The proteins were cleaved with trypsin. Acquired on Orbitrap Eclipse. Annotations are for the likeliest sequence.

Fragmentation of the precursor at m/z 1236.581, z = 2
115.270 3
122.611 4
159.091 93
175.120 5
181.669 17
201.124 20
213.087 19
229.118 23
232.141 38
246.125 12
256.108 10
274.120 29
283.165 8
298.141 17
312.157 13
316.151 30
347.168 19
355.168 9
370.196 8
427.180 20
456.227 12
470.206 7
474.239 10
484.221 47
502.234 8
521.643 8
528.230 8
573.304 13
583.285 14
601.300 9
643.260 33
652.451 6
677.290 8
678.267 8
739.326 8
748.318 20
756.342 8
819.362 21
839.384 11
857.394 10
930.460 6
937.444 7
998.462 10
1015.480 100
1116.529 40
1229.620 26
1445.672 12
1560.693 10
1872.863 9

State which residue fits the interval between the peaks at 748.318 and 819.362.
The peaks are 71.044 apart, matching alanine (A) with residue mass 71.037.

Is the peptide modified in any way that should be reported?
Negative.

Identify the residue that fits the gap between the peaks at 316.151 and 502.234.
The gap comes to 186.083. The residue that fits is tryptophan (W), residue mass 186.079.

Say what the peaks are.
y1 +R at 175.120 | y2 +G at 232.141 | y3 +D at 347.168 | y6 +NTD at 677.290 | y7 +A at 748.318 | y8 +A at 819.362 | y10 +PV at 1015.480 | y11 +T at 1116.529 | y12 +I at 1229.620 | y14 +TD at 1445.672 | y15 +D at 1560.693 | b2 +DL at 229.118 | b3 +S at 316.151 | b4 +W at 502.234 | b5 +V at 601.300 | y10-NH3 at 998.462 | b3-H2O at 298.141 | b4-H2O at 484.221 | b5-H2O at 583.285 | a2 at 201.124 | a4 at 474.239 | a5 at 573.304 | internal PD at 213.087 | internal SW-CO at 246.125 | internal SW-H2O at 256.108 | internal SW at 274.120 | internal VPD at 312.157 | internal PDVD at 427.180 | internal PDVDT at 528.230 | internal PDVDTD at 643.260 | imm. W at 159.091

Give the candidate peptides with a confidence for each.
1. DLSWVPDVDTDITPVAANTDDGR 99%

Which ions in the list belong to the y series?
y1, y2, y3, y6, y7, y8, y10, y11, y12, y14 and y15.